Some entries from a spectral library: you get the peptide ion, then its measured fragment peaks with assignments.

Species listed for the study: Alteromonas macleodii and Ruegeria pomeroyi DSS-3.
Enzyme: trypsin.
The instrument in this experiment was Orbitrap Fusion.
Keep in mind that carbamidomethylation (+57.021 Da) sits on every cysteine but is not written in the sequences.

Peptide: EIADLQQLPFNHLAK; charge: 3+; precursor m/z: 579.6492
155.0813 = 66 | 157.1332 = 91 "IA-CO internal" | 159.0761 = 63 "AD-CO internal" | 171.1120 = 76 | 175.1187 = 339 | 183.1121 = 84 | 185.1279 = 71 "IA internal" | 187.0710 = 158 "AD internal" | 187.1436 = 177 | 197.1283 = 586
200.1029 = 73 | 201.1230 = 211 "y2-NH3" | 214.1544 = 90 "LQ-CO internal" | 215.1387 = 671 "a2" | 217.1335 = 109 | 218.1504 = 113 "y2" | 225.1230 = 151 "b2-H2O" | 229.1168 = 81 "DL internal" | 239.1142 = 71 | 240.0976 = 127
242.1497 = 246 "LQ internal" | 243.1335 = 80 "b2" | 254.1494 = 82 | 257.1242 = 138 "QQ internal" | 296.1602 = 127 "b3-H2O" | 300.1548 = 135 "IAD internal" | 310.1393 = 81 | 353.1812 = 75 | 357.1752 = 93 "DLQ internal" | 359.1702 = 66 "PFN internal"
365.1819 = 117 | 370.2078 = 153 "LQQ internal" | 411.1861 = 231 "b4-H2O" | 413.7320 = 298 "y7 2+" | 428.2122 = 83 "ADLQ internal" | 429.1969 = 75 "b4" | 445.2495 = 73 | 468.2340 = 74 | 468.2935 = 102 "y4" | 496.2214 = 114
535.3077 = 114 | 554.2557 = 73 | 556.2701 = 97 | 570.8216 = 68 | 577.3074 = 73 | 581.3196 = 135 | 582.3350 = 124 "y5" | 589.3275 = 102 | 589.8229 = 110 "y10-NH3 2+" | 605.3068 = 71
609.3152 = 248 "PFNHL internal" | 680.3491 = 171 "PFNHLA internal" | 681.3411 = 75 | 706.4053 = 163 | 729.4109 = 83 "y6" | 732.3558 = 86 | 762.9468 = 95 | 767.3679 = 94 | 809.4326 = 98 "y7-NH3" | 826.4559 = 1000 "y7"
838.4028 = 90 | 939.5439 = 186 "y8" | 1050.5703 = 107 "y9-NH3" | 1067.5953 = 80 "y9"
How sure: almost certain

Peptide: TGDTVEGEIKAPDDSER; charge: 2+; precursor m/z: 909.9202
159.0755 = 65 "b2" | 173.1278 = 76 "TV-CO internal" | 175.1188 = 290 "y1" | 201.1226 = 81 "TV internal" | 217.0810 = 82 "DT internal" | 256.0915 = 74 "b3-H2O" | 274.1029 = 280 "b3" | 316.1126 = 68 "EGE internal" | 328.1497 = 27 | 347.1570 = 32 "a4"
357.1388 = 293 "b4-H2O" | 375.1493 = 282 "b4" | 391.1925 = 529 "y3" | 411.1875 = 69 | 428.2127 = 96 | 429.1991 = 71 "EGEI internal" | 438.1980 = 34 | 446.2247 = 84 "a5" | 456.2081 = 190 "b5-H2O" | 469.2200 = 127
474.2175 = 120 "b5" | 486.1789 = 53 | 506.2199 = 386 "y4" | 540.2291 = 34 | 543.1995 = 28 | 585.2490 = 72 "b6-H2O" | 603.2584 = 84 "b6" | 608.7913 = 101 "y11 2+" | 621.2432 = 62 "y5" | 642.2710 = 89 "b7-H2O"
660.2818 = 29 "b7" | 673.3113 = 95 "y12 2+" | 681.3007 = 628 | 701.2644 = 30 "y6-NH3" | 718.2980 = 942 "y6" | 718.4260 = 31 | 722.8445 = 94 "y13 2+" | 753.2986 = 72 | 761.3222 = 28 | 771.3102 = 164 "b8-H2O"
773.3721 = 176 "y14 2+" | 773.8636 = 30 | 789.3344 = 1000 "b8" | 831.3950 = 34 | 845.4472 = 27 | 859.8876 = 31 | 884.4006 = 32 "b9-H2O" | 888.4104 = 73 | 900.9095 = 90 "p-H2O 2+" | 902.3997 = 112 "b9"
917.4307 = 601 "y8" | 1030.5138 = 406 "b10" | 1083.5269 = 56 "b11-H2O" | 1101.5422 = 268 "b11" | 1102.5293 = 102 | 1159.5626 = 115 "y10" | 1199.5831 = 35 | 1216.5808 = 704 "y11" | 1313.6266 = 32 "b13" | 1314.5981 = 31
1327.6122 = 77 "y12-H2O" | 1345.6199 = 640 "y12" | 1428.6364 = 75 "b14" | 1444.6915 = 99 "y13"
How sure: almost certain